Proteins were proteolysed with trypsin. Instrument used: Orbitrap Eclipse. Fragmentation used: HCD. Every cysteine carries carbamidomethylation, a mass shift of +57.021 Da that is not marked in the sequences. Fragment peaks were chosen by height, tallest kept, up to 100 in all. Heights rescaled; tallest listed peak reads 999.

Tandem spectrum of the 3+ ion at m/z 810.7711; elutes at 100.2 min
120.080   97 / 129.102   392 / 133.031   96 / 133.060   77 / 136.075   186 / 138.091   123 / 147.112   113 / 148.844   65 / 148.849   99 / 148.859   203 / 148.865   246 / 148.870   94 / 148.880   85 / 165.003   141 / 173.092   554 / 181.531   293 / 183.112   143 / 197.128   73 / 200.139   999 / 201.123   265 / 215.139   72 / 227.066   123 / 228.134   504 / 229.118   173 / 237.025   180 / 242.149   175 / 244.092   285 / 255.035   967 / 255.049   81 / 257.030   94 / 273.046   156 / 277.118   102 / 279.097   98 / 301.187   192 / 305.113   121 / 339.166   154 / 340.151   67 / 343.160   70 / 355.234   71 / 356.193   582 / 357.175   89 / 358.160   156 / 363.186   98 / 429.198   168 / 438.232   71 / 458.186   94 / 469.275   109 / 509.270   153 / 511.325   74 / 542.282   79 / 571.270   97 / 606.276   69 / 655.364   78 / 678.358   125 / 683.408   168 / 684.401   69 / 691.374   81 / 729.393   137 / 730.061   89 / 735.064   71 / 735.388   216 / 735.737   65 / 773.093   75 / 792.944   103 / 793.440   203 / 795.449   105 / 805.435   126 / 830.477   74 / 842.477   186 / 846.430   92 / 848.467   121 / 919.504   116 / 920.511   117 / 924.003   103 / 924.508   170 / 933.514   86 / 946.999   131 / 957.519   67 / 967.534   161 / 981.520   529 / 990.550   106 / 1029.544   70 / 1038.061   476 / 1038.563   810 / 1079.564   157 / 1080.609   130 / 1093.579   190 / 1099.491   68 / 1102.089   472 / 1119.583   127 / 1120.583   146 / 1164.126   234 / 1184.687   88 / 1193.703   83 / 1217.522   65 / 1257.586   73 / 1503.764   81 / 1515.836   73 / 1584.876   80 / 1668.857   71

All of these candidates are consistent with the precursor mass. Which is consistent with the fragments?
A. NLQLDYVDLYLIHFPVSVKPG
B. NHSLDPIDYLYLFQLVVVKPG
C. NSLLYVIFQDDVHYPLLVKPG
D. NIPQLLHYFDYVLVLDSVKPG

(A)
Counting the matched b and y ions gives 18 for A, 2 for B, 3 for C and 5 for D.

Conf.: 0.99
Fragment annotation: 173.092 y2 +PG; 301.187 y3 +K; 683.408 y7; 830.477 y8 +F; 967.534 y9 +H; 1080.609 y10 +I; 1193.703 y11 +L; 1584.876 y14 +DLY; 792.944 y14++; 842.477 y15++ +V; 924.003 y16++ +Y; 981.520 y17++ +D; 1038.061 y18++ +L; 1102.089 y19++ +Q; 735.064 y19+++; 228.134 b2 +NL; 356.193 b3 +Q; 469.275 b4 +L; 846.430 b7 +DYV; 1029.544 y18-NH3++; 1093.579 y19-NH3++; 339.166 b3-NH3; 200.139 a2; 355.234 internal LQL; 357.175 internal QLD; 511.325 internal PVSVK; 120.080 immonium F; 136.075 immonium Y; 924.508 y16++ M+1; 1038.563 y18++ M+1